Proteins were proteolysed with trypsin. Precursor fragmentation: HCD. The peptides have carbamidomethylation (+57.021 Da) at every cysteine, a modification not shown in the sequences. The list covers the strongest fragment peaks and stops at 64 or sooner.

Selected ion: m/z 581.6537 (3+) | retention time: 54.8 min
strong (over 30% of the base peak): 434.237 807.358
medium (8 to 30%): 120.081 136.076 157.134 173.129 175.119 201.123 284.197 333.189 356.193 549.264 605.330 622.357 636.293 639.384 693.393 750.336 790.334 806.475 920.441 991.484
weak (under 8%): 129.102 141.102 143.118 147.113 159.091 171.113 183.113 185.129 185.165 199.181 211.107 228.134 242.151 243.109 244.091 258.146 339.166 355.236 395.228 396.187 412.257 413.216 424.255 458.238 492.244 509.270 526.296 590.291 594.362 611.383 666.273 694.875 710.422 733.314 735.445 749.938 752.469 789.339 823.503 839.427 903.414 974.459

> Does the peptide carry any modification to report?
Modifications to report: none.

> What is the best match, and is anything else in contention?
LNQLGLLAIGNSDTSAR
Est. probability: 98%

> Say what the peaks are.
y1 (175.12), y3 (333.19), y4 (434.24), y5 (549.26), y6 (636.29), y7 (750.34), y8 (807.36), y9 (920.44), y10 (991.48), b2 (228.13), b3 (356.19), b5 (526.30), b6 (639.38), b7 (752.47), b8 (823.50), y7-NH3 (733.31), y8-H2O (789.34), y8-NH3 (790.33), y9-NH3 (903.41), y10-NH3 (974.46), b2-NH3 (211.11), b3-NH3 (339.17), b5-NH3 (509.27), b6-NH3 (622.36), b7-NH3 (735.45), b8-NH3 (806.48), internal LG-CO (143.12), internal LA-CO (157.13), internal LG (171.11), internal LA (185.13), internal QL (242.15), internal NQ (243.11), internal LGL (284.20), internal GLLA (355.24), internal QLGL (412.26), internal NQLG (413.22)

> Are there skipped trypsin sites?
Zero.

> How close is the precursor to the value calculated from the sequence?
The deviation from the calculated m/z of 581.6514 is +4.0 ppm.